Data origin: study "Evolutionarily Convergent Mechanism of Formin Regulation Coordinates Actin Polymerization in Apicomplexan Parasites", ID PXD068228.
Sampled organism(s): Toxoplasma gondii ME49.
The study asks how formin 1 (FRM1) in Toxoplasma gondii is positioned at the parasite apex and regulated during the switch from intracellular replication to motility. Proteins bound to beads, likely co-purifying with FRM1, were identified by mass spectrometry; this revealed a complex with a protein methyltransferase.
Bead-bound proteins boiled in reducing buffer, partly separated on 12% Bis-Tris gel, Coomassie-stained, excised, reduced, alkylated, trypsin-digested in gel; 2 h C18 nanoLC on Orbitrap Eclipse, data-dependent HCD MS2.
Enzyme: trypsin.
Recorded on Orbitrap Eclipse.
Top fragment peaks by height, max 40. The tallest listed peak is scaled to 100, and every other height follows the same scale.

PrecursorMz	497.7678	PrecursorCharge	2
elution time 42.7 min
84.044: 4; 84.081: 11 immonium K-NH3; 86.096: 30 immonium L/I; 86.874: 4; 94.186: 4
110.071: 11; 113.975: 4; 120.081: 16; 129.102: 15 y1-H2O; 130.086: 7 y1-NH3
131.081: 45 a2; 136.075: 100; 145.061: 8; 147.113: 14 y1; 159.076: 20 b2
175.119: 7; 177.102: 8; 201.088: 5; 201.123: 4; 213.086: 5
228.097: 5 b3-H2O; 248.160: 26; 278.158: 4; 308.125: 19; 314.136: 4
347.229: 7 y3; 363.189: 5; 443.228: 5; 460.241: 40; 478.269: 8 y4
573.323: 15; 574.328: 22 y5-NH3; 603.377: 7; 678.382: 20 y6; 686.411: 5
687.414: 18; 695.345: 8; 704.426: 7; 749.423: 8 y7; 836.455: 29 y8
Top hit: SASASLMSLK
P(correct): 0.99
Calculated mass: 993.5165 Da | Error: +4.6 ppm | Explained intensity: 41% | Bond coverage: 6 of 9 | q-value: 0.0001 | Taxon: Toxoplasma gondii | Order not shown by the fragments: S1-A2, S5-L6, S8-L9